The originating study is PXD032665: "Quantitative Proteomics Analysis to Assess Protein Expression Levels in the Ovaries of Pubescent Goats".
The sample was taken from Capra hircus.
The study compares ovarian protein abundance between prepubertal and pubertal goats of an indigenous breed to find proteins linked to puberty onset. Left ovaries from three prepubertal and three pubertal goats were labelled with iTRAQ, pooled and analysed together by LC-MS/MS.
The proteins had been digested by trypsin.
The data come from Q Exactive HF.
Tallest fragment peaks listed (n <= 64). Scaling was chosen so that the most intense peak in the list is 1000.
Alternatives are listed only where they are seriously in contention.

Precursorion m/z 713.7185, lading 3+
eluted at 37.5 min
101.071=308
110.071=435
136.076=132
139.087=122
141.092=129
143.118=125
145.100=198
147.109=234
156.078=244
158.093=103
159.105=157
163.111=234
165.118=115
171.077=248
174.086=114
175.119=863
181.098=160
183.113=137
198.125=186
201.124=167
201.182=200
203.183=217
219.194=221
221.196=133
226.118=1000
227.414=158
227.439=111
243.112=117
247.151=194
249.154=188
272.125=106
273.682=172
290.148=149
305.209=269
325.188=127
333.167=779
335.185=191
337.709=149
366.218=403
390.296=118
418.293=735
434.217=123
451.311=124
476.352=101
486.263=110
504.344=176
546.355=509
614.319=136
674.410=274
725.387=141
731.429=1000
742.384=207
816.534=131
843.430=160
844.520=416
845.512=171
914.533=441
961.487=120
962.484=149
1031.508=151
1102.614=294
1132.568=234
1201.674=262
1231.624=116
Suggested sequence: [+304.2054]-LQQGIVTSTTQQM[+15.9949]IDR
Certainty: very likely, 90%
Next best: nothing close
Mods: an iTRAQ 8-plex tag on the N-terminus and oxidation on M13 | Calculated mass: 2138.1308 Da | Backbone bonds with an ion: 7 of 15
Fragment assignments:
| m/z | ion |
|---|---|
| 101.071 | imm. Q |
| 158.093 | y1-17 |
| 175.119 | y1 |
| 290.148 | y2 |
| 390.296 | a1 |
| 418.293 | b1 |
| 486.263 | y4-64 |
| 546.355 | b2 |
| 674.410 | b3 |
| 731.429 | b4 |
| 742.384 | y6-64 |
| 843.430 | y7-64 |
| 844.520 | b5 |
| 1031.508 | y9-64 |
| 1231.624 | y11-64 |